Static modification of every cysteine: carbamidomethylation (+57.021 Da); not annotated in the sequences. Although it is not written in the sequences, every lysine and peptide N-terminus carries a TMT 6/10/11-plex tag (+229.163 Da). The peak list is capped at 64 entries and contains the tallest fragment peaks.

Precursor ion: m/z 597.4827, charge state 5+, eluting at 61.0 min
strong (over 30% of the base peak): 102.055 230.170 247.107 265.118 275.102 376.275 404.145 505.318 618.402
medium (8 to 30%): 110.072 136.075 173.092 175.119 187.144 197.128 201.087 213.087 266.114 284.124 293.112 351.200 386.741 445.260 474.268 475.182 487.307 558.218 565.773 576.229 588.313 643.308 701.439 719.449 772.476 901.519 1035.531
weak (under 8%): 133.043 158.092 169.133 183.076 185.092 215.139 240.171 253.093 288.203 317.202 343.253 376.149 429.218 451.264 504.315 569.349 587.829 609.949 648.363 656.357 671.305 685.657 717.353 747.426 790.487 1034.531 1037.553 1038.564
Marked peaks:
  175.12 y(1) +R
  288.20 y(2) +L
  474.27 y(4) +GE
  717.35 y(6) +NE
  343.25 b(1) +L
  569.35 b(3) +PE
  565.77 b(8)++
  609.95 b(15)+++
  685.66 b(17)+++ +LN
  158.09 y(1)-NH3
  102.06 immonium E
  110.07 immonium H
  230.17 cleaved tag
Possible peptides:
- LPEHN[Deamidated]GHDPGHGHPDLNPDNEGELR - likely, 65%
Neutral mass: 2982.377 Da

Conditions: Biological source: Canis lupus familiaris. Cerebrospinal fluid proteomes of healthy dogs, dogs with idiopathic epilepsy with or without antiepileptic medication, and dogs with seizures due to structural brain abnormalities were compared. Individual samples were TMT-labelled and multiplexed with a pooled internal standard. Recorded for this sample: material: cerebrospinal fluid. Enzyme used for proteolysis: trypsin. Data were collected on Q Exactive Plus.